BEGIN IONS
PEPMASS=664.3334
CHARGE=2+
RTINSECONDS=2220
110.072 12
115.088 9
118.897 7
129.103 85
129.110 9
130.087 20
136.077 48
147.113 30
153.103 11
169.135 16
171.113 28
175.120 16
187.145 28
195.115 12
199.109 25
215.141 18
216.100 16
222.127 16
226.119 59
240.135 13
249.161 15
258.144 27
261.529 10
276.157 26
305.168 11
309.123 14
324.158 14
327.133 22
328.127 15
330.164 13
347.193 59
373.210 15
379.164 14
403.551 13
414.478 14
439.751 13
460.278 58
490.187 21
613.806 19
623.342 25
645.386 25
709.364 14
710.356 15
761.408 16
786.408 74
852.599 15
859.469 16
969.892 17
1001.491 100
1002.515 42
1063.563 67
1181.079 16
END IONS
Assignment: TPQSQYYLAEK, confident, 99%
Modifications: none
Matched intensity: 57%
Neutral mass: 1326.652 Da
Fragment assignments:
| m/z | ion |
|---|---|
| 147.113 | y1+ |
| 276.157 | y2+ |
| 347.193 | y3+ |
| 460.278 | y4+ |
| 623.342 | y5+ |
| 786.408 | y6+ |
| 1001.491 | y8+ |
| 613.806 | y10++ |
| 199.109 | b2+ |
| 129.103 | y1-H2O+ |
| 130.087 | y1-NH3+ |
| 258.144 | y2-H2O+ |
| 330.164 | y3-NH3+ |
| 171.113 | a2+ |
| 216.100 | internal QS |
| 226.119 | internal PQ |
| 327.133 | internal YY |
| 379.164 | internal SQY |
| 136.077 | Y immonium |

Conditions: The sample derives from Homo sapiens. Fragmented using HCD.